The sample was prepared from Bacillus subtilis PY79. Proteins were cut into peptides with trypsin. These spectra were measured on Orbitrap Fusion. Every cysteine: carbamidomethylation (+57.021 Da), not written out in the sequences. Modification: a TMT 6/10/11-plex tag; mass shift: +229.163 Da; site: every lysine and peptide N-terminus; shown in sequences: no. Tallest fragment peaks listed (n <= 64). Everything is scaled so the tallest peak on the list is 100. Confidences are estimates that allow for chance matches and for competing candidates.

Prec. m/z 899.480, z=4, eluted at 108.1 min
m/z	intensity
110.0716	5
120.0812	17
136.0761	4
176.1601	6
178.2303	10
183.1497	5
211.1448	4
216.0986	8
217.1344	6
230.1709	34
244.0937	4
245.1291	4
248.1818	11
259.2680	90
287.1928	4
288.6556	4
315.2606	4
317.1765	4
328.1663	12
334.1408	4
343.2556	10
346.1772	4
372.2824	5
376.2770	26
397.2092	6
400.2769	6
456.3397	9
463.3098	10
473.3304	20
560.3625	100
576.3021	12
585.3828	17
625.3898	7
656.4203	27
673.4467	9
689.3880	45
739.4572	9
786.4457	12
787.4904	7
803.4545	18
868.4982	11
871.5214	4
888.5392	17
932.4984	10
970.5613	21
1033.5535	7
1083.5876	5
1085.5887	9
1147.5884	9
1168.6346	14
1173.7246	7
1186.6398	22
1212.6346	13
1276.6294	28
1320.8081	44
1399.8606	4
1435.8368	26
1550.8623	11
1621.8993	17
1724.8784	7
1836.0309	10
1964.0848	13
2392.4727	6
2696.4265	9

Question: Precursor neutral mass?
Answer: 3593.891 Da [(m/z − 1.00728) × 4].

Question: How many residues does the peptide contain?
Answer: Its length is 29 residues.

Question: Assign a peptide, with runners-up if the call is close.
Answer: IIEAM(ox)ETNEPFTFGGNVLNTGLITNLPSK, firm, 99%

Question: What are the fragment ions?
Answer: imm F = 120.0812; intact tag = 230.1709; a1 = 315.2606; PFT-H2O internal = 328.1663; b1 = 343.2556; PFT internal = 346.1772; y1 = 376.2770; b2 = 456.3397; y2 = 463.3098; y3 = 560.3625; b3 = 585.3828; b4 = 656.4203; y4 = 673.4467; b5-CH4SO = 739.4572; y5 = 787.4904; b5 = 803.4545; b6-CH4SO = 868.4982; y6 = 888.5392; b6 = 932.4984; b7 = 1033.5535; b8-CH4SO = 1083.5876; b8 = 1147.5884; b9-CH4SO = 1212.6346; b9 = 1276.6294